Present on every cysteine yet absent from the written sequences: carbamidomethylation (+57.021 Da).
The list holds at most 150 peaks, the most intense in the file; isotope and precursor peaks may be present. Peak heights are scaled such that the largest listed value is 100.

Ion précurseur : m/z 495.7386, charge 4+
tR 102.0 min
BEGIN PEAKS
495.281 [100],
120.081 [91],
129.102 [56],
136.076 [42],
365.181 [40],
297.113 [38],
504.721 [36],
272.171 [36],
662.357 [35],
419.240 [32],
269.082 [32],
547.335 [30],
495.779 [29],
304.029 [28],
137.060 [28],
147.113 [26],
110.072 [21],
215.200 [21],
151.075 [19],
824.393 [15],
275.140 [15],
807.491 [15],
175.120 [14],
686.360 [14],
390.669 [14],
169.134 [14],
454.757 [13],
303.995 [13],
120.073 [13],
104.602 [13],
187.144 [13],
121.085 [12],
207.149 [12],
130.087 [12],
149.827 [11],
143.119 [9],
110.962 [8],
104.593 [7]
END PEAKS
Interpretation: M(+15.99)EGEFPHIDFVDKFPR [90%]
Modifications: oxidation on M1; Precursor error: +0.3 ppm; Bond coverage: 6 of 15; Organism: Helicobacter cinaedi
Annotation:
110.07 Imm-H
120.08 Imm-F
121.09 Imm-F iso1
175.12 y1
272.17 y2
419.24 y3
454.76 y7²⁺
547.34 y4
662.36 y5

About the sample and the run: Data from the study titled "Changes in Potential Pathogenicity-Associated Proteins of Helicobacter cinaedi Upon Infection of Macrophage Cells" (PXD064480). Sample organism: Helicobacter cinaedi CCUG 18818 = ATCC BAA-847. Proteolysis: trypsin. The spectra were recorded on Q Exactive HF.